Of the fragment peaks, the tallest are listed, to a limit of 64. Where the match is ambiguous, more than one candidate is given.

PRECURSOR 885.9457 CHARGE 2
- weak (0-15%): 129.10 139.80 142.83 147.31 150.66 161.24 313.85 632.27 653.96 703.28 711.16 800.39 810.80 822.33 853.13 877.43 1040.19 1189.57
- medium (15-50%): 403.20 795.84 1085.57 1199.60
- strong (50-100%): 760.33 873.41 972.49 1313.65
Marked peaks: {"403.20": "y_3 +NNR", "632.27": "y_5 +ND", "760.33": "y_6 +Q", "873.41": "y_7 +I", "972.49": "y_8 +V", "1085.57": "y_9 +I", "1199.60": "y_10 +N", "1313.65": "y_11 +N", "877.43": "prec-NH3^2+"}
Candidates:
#1 GTGNKNNIVIQNDNNR [99%]
PTMs: none | Formula: C70H119N27O27 | Backbone bonds with an ion: 8 of 15 | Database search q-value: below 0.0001 | Precursor neutral mass: 1769.877 Da

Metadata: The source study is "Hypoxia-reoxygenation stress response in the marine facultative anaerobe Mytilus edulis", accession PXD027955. organism=Mytilus edulis. Sample conditions: material: digestive gland mitochondria; extract: phosphoprotein enrichment; treatment: normoxic control. Protease used: trypsin. Which instrument? Q Exactive.